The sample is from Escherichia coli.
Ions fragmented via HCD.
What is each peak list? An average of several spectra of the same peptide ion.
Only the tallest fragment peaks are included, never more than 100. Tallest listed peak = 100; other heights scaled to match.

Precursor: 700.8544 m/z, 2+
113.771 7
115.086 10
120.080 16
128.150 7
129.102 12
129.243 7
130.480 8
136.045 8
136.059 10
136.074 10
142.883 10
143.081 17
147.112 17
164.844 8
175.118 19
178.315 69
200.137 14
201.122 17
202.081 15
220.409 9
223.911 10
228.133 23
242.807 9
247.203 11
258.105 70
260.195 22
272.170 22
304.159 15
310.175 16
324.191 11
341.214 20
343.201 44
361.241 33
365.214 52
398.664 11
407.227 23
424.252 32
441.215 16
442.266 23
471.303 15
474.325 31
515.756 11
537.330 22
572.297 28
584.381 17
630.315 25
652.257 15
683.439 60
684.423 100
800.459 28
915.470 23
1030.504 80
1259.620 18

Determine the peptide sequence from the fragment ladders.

The 2+ precursor at m/z 700.8544 corresponds to a neutral mass of 1399.694 Da.

Take water plus a proton (19.018) as the start and read the y series from the C-terminus:
y1 175.118: +156.100 = R
y2 272.170: +97.052 = P
y3 343.201: +71.031 = A
y4 471.303: +128.102 = K
y5 584.381: +113.078 = L/I
y7 800.459: +216.078 = a gap that fits C + L/I, or D + T, or E + S (order open)
y8 915.470: +115.011 = D
y9 1030.504: +115.034 = D
From the final y ion to the whole peptide (MH+): 370.20 = a stretch that the mass alone does not identify

b series from the N-terminal end, starting value H+ (1.007):
b2 143.081: +142.074 = maybe A + A
b3 258.105: +115.024 = D

b 258.105 plus y 1030.504 differs from the neutral mass plus two protons by 113.10 = L/I

These steps get as far as <142.074>DLDD<216.078>LKAPR, leaving the gaps open. Leu and Ile weigh the same, so both are written L.

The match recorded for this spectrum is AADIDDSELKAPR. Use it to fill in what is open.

AA weighs 142.074, for the gap of 142.074.
SE weighs 216.075, for the gap of 216.078.
Its calculated mass is 1399.694 Da, and the precursor gives 1399.694.

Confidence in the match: 99%
Fragment assignments: y9 1030.504, b3 258.105, y3 343.201, y10²⁺ 572.297, y7 800.459, y8 915.470, internal ELKA 442.266, y2 272.170, y1 175.118, b2 143.081, y5 584.381, y4 471.303, y9²⁺ 515.756, a2 115.086